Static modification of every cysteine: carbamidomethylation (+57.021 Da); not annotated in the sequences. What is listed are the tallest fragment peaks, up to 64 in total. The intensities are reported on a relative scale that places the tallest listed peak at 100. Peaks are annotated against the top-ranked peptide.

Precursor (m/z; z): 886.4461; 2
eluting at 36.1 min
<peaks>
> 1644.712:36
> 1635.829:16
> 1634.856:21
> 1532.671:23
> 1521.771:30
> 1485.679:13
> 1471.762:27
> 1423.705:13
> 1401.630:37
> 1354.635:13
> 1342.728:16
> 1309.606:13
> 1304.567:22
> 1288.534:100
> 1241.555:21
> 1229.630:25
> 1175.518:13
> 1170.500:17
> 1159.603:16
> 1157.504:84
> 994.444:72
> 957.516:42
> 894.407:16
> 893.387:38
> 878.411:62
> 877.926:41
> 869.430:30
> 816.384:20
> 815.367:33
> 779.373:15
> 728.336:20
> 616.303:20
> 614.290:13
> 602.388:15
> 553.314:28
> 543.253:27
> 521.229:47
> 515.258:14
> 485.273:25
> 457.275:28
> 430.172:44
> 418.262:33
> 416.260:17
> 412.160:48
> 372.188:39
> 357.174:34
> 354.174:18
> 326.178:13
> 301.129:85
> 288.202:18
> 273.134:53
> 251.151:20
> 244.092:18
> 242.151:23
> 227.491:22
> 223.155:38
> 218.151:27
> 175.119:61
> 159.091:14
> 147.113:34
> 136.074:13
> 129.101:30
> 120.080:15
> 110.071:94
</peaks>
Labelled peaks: {"imm(H)": 110.071, "y1-H2O": 129.101, "imm(Y)": 136.074, "y1": 147.113, "y2": 218.151, "a2": 273.134, "b2": 301.129, "b3-H2O": 412.160, "y4": 418.262, "b3": 430.172, "a4": 515.258, "b9++": 521.229, "b4": 543.253, "y6": 602.388, "b5": 614.290, "b6": 728.336, "b7": 815.367, "p-NH3++": 877.926, "b8-H2O": 894.407, "y9": 957.516, "b10": 1170.500, "y12": 1229.630, "b11": 1241.555, "y13": 1342.728, "b12": 1354.635, "y14": 1471.762, "y15": 1634.856}
Possible peptides: {"HYEIANSPEEAISLAK": "99%"}
Modified residues: none
Precursor mass error: -0.7 ppm
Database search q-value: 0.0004
Precursor neutral mass: 1770.878 Da
Peptide ends: one end was not made by the enzyme
Residues the ladder does not order: P8-E9, S13-L14

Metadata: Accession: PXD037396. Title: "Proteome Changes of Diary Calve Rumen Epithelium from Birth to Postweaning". Biological source: Bos taurus. Rumen epithelium ground in liquid nitrogen, lysed in urea buffer, reduced, alkylated, acetone precipitated, trypsin digested and C18 desalted. Label-free nanoLC-MS/MS on a C18 column with a Q Exactive HF, data-dependent top-40 HCD. Experimental condition: strain: Holstein; material: rumen epithelium. enzyme=trypsin. Note that the data were acquired on Q Exactive HF with HCD fragmentation.